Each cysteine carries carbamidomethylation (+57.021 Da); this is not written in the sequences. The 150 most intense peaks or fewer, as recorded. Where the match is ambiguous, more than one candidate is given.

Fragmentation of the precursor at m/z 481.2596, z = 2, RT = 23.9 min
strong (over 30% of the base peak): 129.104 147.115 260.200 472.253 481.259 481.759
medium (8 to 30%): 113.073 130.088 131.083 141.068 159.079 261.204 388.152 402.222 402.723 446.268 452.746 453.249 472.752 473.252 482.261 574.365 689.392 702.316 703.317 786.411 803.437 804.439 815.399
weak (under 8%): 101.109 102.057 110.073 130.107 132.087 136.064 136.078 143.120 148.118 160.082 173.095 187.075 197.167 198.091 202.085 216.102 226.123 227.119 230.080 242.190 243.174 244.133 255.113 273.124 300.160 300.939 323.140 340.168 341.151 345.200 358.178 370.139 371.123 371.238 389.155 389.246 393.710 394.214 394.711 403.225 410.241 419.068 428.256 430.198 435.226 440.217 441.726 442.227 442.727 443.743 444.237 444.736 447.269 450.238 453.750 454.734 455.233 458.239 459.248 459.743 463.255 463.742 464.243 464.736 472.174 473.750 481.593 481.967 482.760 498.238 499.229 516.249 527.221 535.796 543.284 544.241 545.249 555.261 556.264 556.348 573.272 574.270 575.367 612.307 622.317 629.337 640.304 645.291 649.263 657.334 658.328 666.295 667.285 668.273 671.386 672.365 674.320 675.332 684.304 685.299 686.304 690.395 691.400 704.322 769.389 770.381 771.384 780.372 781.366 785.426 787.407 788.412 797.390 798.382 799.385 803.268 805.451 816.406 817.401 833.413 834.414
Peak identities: 101.109 is immonium K, 102.057 is immonium E, 129.104 is y1-H2O, 130.088 is y1-NH3, 130.107 is y1-H2O M+1, 131.083 is a2, 132.087 is a2 M+1, 141.068 is b2-H2O, 147.115 is y1, 148.118 is y1 M+1, 159.079 is b2, 160.082 is b2 M+1, 187.075 is int. GE, 198.091 is int. TN-H2O, 202.085 is int. ND-CO, 216.102 is int. TN, 230.080 is int. ND, 242.190 is y2-H2O, 243.174 is y2-NH3, 244.133 is int. DK, 255.113 is b3-H2O, 260.200 is y2, 261.204 is y2 M+1, 273.124 is b3, 300.160 is int. GEL, 345.200 is y6²⁺, 358.178 is int. NDK, 370.139 is b4-H2O, 371.123 is b4-NH3, 371.238 is y3-H2O, 388.152 is b4, 389.155 is b4 M+1, 389.246 is y3, 393.710 is y7-NH3²⁺, 394.214 is y7-NH3²⁺ M+1, 402.222 is y7²⁺, 402.723 is y7²⁺ M+1, 403.225 is y7²⁺ M+2, 428.256 is y4-H2O, 430.198 is int. DKGE, 443.743 is y8-H2O²⁺, 444.237 is y8-NH3²⁺, 444.736 is y8-NH3²⁺ M+1, 446.268 is y4, 447.269 is y4 M+1, 452.746 is y8²⁺, 453.249 is y8²⁺ M+1, 453.750 is y8²⁺ M+2, 472.253 is prec-H2O²⁺, 472.752 is prec-H2O²⁺ M+1, 473.252 is prec-H2O²⁺ M+2, 473.750 is prec-H2O²⁺ M+3, 481.259 is prec²⁺, 481.759 is prec²⁺ M+1, 482.261 is prec²⁺ M+2, 482.760 is prec²⁺ M+3, 498.238 is b5-H2O, 516.249 is b5, 555.261 is b6-H2O, 556.264 is b6-H2O M+1, 556.348 is y5-H2O, 573.272 is b6, 574.365 is y5, 575.367 is y5 M+1, 671.386 is y6-H2O, 672.365 is y6-NH3, 674.320 is a7, 684.304 is b7-H2O, 689.392 is y6, 690.395 is y6 M+1, 691.400 is y6 M+2, 702.316 is b7, 703.317 is b7 M+1, 704.322 is b7 M+2, 785.426 is y7-H2O, 786.411 is y7-NH3, 787.407 is a8, 788.412 is a8 M+1, 797.390 is b8-H2O, 798.382 is b8-NH3, 799.385 is b8-NH3 M+1, 803.437 is y7, 804.439 is y7 M+1, 815.399 is b8, 816.406 is b8 M+1
ID: GTNDKGELK (prob. 0.70); alternatively GTNDKGEIK (prob. 0.30)
I/L variants: identical fragment masses.
Measured neutral mass: 960.505 Da

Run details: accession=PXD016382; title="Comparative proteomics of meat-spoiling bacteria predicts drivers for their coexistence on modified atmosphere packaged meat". The sample: material: bacterial cells; medium: meat simulation medium; time: exponential growth phase. The enzyme used for digestion was trypsin. The mass spectrometer used was Q Exactive HF-X, with HCD as the fragmentation method.